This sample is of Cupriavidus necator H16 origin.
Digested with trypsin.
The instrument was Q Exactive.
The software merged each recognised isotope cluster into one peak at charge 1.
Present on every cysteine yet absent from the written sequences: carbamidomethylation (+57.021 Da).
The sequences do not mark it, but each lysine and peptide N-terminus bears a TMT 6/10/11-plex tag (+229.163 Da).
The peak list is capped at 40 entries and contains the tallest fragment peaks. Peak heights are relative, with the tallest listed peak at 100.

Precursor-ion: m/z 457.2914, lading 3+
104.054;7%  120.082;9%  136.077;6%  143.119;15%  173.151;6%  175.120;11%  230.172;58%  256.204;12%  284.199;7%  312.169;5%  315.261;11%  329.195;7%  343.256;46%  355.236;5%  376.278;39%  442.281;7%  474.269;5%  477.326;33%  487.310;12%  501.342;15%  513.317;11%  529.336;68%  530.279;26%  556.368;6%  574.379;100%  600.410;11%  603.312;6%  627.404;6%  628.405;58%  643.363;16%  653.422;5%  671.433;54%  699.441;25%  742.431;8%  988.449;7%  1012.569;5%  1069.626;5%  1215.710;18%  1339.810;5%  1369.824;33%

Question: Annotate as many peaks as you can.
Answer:
376.278  y1
477.326  y2
574.379  y3
671.433  y4
343.256  b1
529.336  b2
628.405  b3
699.441  b4
556.368  y3-18
653.422  y4-18
315.261  a1
501.342  a2
600.410  a3
230.172  tag ion

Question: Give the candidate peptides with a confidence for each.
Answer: LWVAPPTK
Conf.: 99%

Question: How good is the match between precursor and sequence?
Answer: Theoretical m/z = 457.2918, thus error = -0.8 ppm.

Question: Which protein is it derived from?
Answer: Aconitate hydratase B (acnB, Q0K3Q9), residues 737 to 744.